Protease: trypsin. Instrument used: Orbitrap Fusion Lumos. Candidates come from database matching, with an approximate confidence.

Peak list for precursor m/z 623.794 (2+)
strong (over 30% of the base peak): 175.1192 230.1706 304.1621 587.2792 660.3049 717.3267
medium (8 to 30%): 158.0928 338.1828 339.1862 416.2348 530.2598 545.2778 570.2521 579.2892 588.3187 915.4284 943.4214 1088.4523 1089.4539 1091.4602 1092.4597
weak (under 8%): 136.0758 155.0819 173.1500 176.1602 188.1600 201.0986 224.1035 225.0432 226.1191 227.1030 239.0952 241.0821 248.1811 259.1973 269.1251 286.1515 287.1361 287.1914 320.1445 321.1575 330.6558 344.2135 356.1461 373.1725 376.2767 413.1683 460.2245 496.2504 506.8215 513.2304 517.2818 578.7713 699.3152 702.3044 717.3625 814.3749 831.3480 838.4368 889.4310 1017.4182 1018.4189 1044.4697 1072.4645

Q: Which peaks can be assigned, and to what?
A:
| m/z | ion |
|---|---|
| 155.0819 | int(GP) |
| 158.0928 | y1-NH3 |
| 175.1192 | y1 |
| 227.1030 | int(PE) |
| 230.1706 | cleaved tag |
| 259.1973 | a1 |
| 286.1515 | y2-H2O |
| 287.1361 | y2-NH3 |
| 287.1914 | b1 |
| 304.1621 | y2 |
| 356.1461 | int(PEE) |
| 413.1683 | int(GPEE) |
| 416.2348 | b2 |
| 513.2304 | y4-NH3 |
| 517.2818 | a3 |
| 530.2598 | y4 |
| 545.2778 | b3 |
| 570.2521 | y5-NH3 |
| 587.2792 | y5 |
| 660.3049 | b4 |
| 699.3152 | b5-H2O |
| 702.3044 | y6 |
| 717.3267 | b5 |
| 814.3749 | b6 |
| 831.3480 | y7 |
| 915.4284 | a7 |
| 943.4214 | b7 |
| 1044.4697 | a8 |
| 1072.4645 | b8 |

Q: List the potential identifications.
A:
1. [TMT6plex]-GEEDGPEER (99%)